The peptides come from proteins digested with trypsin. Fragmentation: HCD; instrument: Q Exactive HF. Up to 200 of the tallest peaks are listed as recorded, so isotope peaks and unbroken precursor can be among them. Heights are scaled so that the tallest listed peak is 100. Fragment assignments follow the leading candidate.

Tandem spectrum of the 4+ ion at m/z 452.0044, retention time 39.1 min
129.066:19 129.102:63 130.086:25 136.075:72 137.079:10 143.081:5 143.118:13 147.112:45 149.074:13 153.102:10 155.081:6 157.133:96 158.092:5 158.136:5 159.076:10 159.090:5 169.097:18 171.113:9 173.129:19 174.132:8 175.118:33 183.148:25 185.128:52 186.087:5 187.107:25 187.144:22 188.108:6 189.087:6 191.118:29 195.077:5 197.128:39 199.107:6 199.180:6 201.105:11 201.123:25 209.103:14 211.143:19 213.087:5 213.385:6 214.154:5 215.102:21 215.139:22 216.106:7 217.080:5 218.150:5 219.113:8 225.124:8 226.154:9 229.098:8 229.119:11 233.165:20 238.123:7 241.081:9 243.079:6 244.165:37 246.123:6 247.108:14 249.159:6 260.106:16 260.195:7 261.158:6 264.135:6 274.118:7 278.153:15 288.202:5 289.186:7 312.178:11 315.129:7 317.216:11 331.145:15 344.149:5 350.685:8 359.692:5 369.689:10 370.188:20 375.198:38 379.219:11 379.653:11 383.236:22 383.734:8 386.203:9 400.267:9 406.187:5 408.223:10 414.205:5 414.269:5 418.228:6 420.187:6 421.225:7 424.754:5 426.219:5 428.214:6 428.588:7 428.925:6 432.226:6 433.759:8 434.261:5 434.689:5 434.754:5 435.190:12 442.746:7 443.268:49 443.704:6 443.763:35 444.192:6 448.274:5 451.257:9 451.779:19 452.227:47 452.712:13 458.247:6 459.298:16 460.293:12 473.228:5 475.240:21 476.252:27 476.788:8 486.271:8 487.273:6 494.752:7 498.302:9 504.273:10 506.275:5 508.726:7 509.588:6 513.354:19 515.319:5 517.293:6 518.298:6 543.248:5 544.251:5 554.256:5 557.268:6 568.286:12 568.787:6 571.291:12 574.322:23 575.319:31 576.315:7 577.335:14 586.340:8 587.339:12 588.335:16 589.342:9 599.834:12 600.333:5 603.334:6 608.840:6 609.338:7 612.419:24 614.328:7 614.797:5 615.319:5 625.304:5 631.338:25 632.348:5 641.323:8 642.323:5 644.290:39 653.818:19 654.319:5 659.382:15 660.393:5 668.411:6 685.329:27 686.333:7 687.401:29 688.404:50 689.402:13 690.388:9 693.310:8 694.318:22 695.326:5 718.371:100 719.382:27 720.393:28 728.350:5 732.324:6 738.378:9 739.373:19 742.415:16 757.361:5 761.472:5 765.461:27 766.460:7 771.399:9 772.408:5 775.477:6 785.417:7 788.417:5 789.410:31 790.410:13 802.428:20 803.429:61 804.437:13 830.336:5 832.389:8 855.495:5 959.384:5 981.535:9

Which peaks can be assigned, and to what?
147.112: y1 +K
278.153: y2 +M
375.198: y3 +P
188.108: y3^2+
476.252: y4 +T
690.388: y6 +TI
215.139: b2 +TL
486.271: b4 +RD
614.328: b6 +AG
742.415: b7 +K
476.788: b9^2+ +PL
608.840: b11^2+ +YT
129.102: y1-18
130.086: y1-17
458.247: y4-18
418.228: y7-18^2+
587.339: y10-18^2+
197.128: b2-18
599.834: b11-18^2+
187.144: a2
136.075: immonium Y
137.079: immonium Y M+1
600.333: b11-18^2+ M+1
609.338: b11^2+ M+1

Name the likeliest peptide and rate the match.
  TLRDAGKPLYTITPMK (prob. 99%)